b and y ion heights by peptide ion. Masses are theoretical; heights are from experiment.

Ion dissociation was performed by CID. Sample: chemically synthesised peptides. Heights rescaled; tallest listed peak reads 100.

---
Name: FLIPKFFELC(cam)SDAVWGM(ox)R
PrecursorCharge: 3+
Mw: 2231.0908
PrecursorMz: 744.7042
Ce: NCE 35
mz: [261.160, 283.131, 300.199, 322.154, 332.665, 368.184, 374.244, 379.176, 447.268, 469.213, 471.297, 549.229, 565.255, 568.331, 599.392, 605.771, 648.346, 664.324, 670.292, 691.862, 735.361, 749.376, 784.895, 817.361, 834.429, 850.388, 881.408, 893.528, 927.468, 929.934, 937.420, 955.979, 986.476, 1022.571, 1029.497, 1043.018, 1097.450, 1135.655, 1210.534, 1295.686, 1382.718, 1497.745, 1568.782, 1667.850]
RelativeIntensity: [16, 1, 1, 3, 1, 1, 15, 26, 1, 4, 12, 9, 85, 7, 3, 8, 15, 32, 9, 10, 47, 1, 42, 4, 65, 14, 2, 3, 48, 100, 25, 5, 34, 9, 12, 3, 6, 8, 1, 6, 1, 1, 1, 1]
assignment: ["b2", "y4^2", "b5^2", "y2", "y5^2", "y6^2", "b3", "y3", "b7^2", "y8^2", "b4", "y9^2", "y4", "b9^2", "b5", "y10^2", "b10^2", "y5", "y11^2", "b11^2", "y6", "b12^2", "b13^2", "y13^2", "b14^2", "y7", "y14^2", "b7", "b15^2", "y15^2", "y8", "b16^2", "y16^2", "b8", "b17^2", "y17^2", "y9", "b9", "y10", "b10", "b11", "b12", "b13", "b14"]

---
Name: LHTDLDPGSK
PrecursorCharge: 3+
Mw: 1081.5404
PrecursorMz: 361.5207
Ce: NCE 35
mz: [126.079, 147.113, 176.603, 194.613, 234.116, 234.145, 251.150, 252.127, 291.166, 348.172, 352.198, 366.182, 388.219, 396.698, 416.706, 425.209, 467.225, 468.725, 485.235, 503.246, 580.309, 616.330, 695.336, 731.357, 832.405]
RelativeIntensity: [1, 1, 1, 48, 1, 1, 1, 5, 8, 100, 2, 1, 50, 2, 3, 1, 3, 1, 4, 7, 5, 1, 18, 1, 1]
assignment: ["b2^2", "y1", "b3^2", "y4^2", "b4^2", "y2", "b2", "y5^2", "y3", "b6^2", "b3", "y7^2", "y4", "b7^2", "y8^2", "b8^2", "b4", "b9^2", "y9^2", "y5", "b5", "y6", "b6", "y7", "y8"]

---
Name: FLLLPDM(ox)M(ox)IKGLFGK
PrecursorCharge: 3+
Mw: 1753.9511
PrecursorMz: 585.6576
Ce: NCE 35
mz: [204.134, 261.158, 261.160, 325.205, 351.203, 374.244, 455.265, 464.287, 487.328, 521.308, 528.783, 617.832, 634.823, 646.343, 649.403, 691.365, 699.408, 702.885, 747.907, 762.487, 776.419, 804.449, 804.930, 846.443, 909.523, 1056.558, 1106.562, 1268.638]
RelativeIntensity: [1, 12, 12, 1, 1, 15, 1, 1, 13, 1, 3, 1, 100, 1, 1, 34, 1, 1, 91, 1, 1, 2, 2, 1, 1, 1, 1, 1]
assignment: ["y2", "y5^2", "b2", "y6^2", "y3", "b3", "y8^2", "y4", "b4", "y5", "y9^2", "b10^2", "y11^2", "b11^2", "y6", "y12^2", "b6", "b12^2", "y13^2", "y7", "b13^2", "y14^2", "b14^2", "b7", "y8", "y9", "b9", "y11"]

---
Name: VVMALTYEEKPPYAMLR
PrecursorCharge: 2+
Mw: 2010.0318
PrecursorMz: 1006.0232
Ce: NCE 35
mz: [288.203, 330.185, 401.222, 419.243, 490.281, 514.306, 582.802, 615.353, 631.328, 653.344, 698.850, 749.374, 750.397, 761.387, 778.417, 847.449, 906.955, 907.459, 918.967, 975.544, 1036.502, 1104.587, 1164.597, 1233.630, 1261.650, 1358.702, 1396.693, 1497.741, 1521.766, 1592.803, 1610.825, 1681.862, 1723.843, 1836.927]
RelativeIntensity: [1, 1, 2, 2, 2, 2, 1, 2, 1, 1, 1, 3, 4, 1, 4, 100, 7, 6, 2, 25, 9, 12, 2, 15, 1, 1, 13, 9, 1, 1, 3, 1, 1, 2]
assignment: ["y2", "b3", "b4", "y3", "y4", "b5", "b10^2", "b6", "b11^2", "y5", "y11^2", "y12^2", "y6", "b13^2", "b7", "y7", "y15^2", "b8", "b16^2", "y8", "b9", "y9", "b10", "y10", "b11", "b12", "y11", "y12", "b13", "b14", "y13", "y14", "b15", "b16"]

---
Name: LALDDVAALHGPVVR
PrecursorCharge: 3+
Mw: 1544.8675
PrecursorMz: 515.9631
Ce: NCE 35
mz: [175.119, 185.128, 187.132, 264.169, 274.187, 298.213, 332.698, 373.256, 389.240, 413.239, 424.759, 460.277, 470.309, 509.811, 510.280, 527.330, 528.266, 538.790, 567.325, 624.838, 627.335, 636.851, 664.389, 681.380, 686.385, 698.372, 716.899, 769.409, 777.473, 848.510, 882.493, 919.547, 1019.552]
RelativeIntensity: [1, 6, 1, 1, 1, 1, 1, 1, 1, 1, 2, 2, 1, 3, 3, 2, 1, 1, 8, 24, 1, 1, 1, 100, 1, 1, 21, 1, 1, 1, 1, 1, 1]
assignment: ["y1", "b2", "y3^2", "y5^2", "y2", "b3", "y6^2", "y3", "y7^2", "b4", "y8^2", "y9^2", "y4", "y10^2", "b10^2", "y5", "b5", "b11^2", "y11^2", "y12^2", "b6", "b13^2", "y6", "y13^2", "b14^2", "b7", "y14^2", "b8", "y7", "y8", "b9", "y9", "b10"]

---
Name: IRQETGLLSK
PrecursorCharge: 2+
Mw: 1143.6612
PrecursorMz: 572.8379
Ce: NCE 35
mz: [234.145, 259.171, 270.192, 343.185, 347.229, 398.251, 399.727, 456.269, 460.313, 499.785, 516.296, 517.334, 527.294, 618.382, 628.341, 685.363, 747.425, 798.447, 875.483, 911.531, 998.563, 1031.584]
RelativeIntensity: [41, 1, 8, 1, 20, 4, 4, 3, 5, 11, 7, 9, 23, 21, 6, 13, 4, 71, 14, 100, 37, 1]
assignment: ["y2", "y5^2", "b2", "b6^2", "y3", "b3", "b7^2", "b8^2", "y4", "b9^2", "y9^2", "y5", "b4", "y6", "b5", "b6", "y7", "b7", "y8", "b8", "b9", "y9"]

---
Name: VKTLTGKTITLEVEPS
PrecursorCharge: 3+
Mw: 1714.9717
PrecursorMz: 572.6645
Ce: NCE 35
mz: [165.113, 203.103, 228.171, 272.179, 329.218, 332.145, 364.737, 415.261, 431.214, 442.302, 471.803, 522.327, 543.350, 558.811, 578.869, 587.322, 600.372, 643.390, 673.340, 692.924, 694.388, 728.466, 744.911, 757.445, 774.388, 829.514, 887.472, 942.598, 988.520, 1043.646, 1156.730, 1173.636, 1285.773]
RelativeIntensity: [1, 14, 1, 1, 1, 1, 1, 1, 1, 1, 2, 2, 1, 1, 2, 1, 1, 4, 1, 13, 3, 1, 1, 100, 1, 1, 1, 1, 1, 1, 1, 1, 1]
assignment: ["b3^2", "y2", "b2", "b5^2", "b3", "y3", "b7^2", "b8^2", "y4", "b4", "b9^2", "b10^2", "b5", "y10^2", "b11^2", "y11^2", "b6", "b12^2", "y6", "b13^2", "y13^2", "b7", "y14^2", "b14^2", "y7", "b8", "y8", "b9", "y9", "b10", "b11", "y11", "b12"]

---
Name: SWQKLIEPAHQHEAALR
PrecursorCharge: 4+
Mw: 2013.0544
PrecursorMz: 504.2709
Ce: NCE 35
mz: [175.119, 180.124, 274.119, 275.484, 280.164, 288.203, 321.170, 322.182, 348.693, 359.240, 377.200, 378.724, 397.549, 402.177, 412.722, 420.214, 430.277, 440.235, 443.245, 457.909, 481.252, 495.604, 516.770, 527.290, 528.935, 530.272, 552.615, 559.320, 565.297, 576.294, 580.988, 629.818, 643.356, 659.849, 686.360, 696.379, 728.378, 742.902, 756.440, 806.950, 824.437, 885.483, 961.496, 982.536, 1053.573, 1129.586, 1190.632, 1318.690]
RelativeIntensity: [3, 1, 23, 4, 1, 2, 3, 2, 2, 5, 75, 6, 1, 4, 3, 3, 14, 2, 15, 4, 22, 23, 7, 2, 12, 6, 8, 7, 100, 33, 54, 23, 42, 2, 12, 4, 10, 9, 11, 1, 2, 11, 1, 1, 1, 1, 1, 1]
assignment: ["y1", "y3^2", "b2", "y7^3", "y5^2", "y2", "y8^3", "b5^2", "y6^2", "y3", "y10^3", "b6^2", "b10^3", "b3", "y7^2", "y11^3", "y4", "b11^3", "b7^2", "y12^3", "y8^2", "y13^3", "y9^2", "b9^2", "b13^3", "b4", "b14^3", "y5", "y10^2", "b15^3", "y15^3", "y11^2", "b5", "b11^2", "y12^2", "y6", "b12^2", "y13^2", "b6", "y14^2", "y7", "b7", "y8", "b8", "b9", "y10", "b10", "b11"]

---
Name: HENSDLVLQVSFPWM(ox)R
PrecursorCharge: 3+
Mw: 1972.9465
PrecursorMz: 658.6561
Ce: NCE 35
mz: [234.596, 254.620, 267.109, 292.109, 303.147, 322.154, 348.651, 376.681, 381.152, 398.185, 420.197, 454.727, 468.184, 469.731, 508.234, 518.757, 533.761, 568.291, 583.211, 590.303, 605.286, 611.807, 639.837, 685.341, 696.295, 696.379, 733.867, 752.355, 795.363, 797.408, 826.907, 839.387, 854.430, 900.425, 908.447, 938.455, 1036.506, 1066.514, 1135.574, 1179.598, 1222.606, 1278.666, 1369.675]
RelativeIntensity: [1, 1, 1, 1, 12, 1, 1, 8, 1, 7, 4, 25, 1, 8, 3, 14, 6, 49, 2, 12, 100, 52, 1, 13, 8, 8, 3, 46, 42, 5, 2, 72, 1, 9, 12, 16, 16, 6, 3, 1, 2, 1, 3]
assignment: ["b4^2", "y3^2", "b2", "b5^2", "y4^2", "y2", "b6^2", "y5^2", "b3", "b7^2", "y6^2", "b8^2", "b4", "y7^2", "y3", "b9^2", "y8^2", "b10^2", "b5", "y9^2", "y4", "b11^2", "y10^2", "b12^2", "b6", "y11^2", "b13^2", "y5", "b7", "y13^2", "b14^2", "y6", "y14^2", "b15^2", "b8", "y7", "b9", "y8", "b10", "y9", "b11", "y10", "b12"]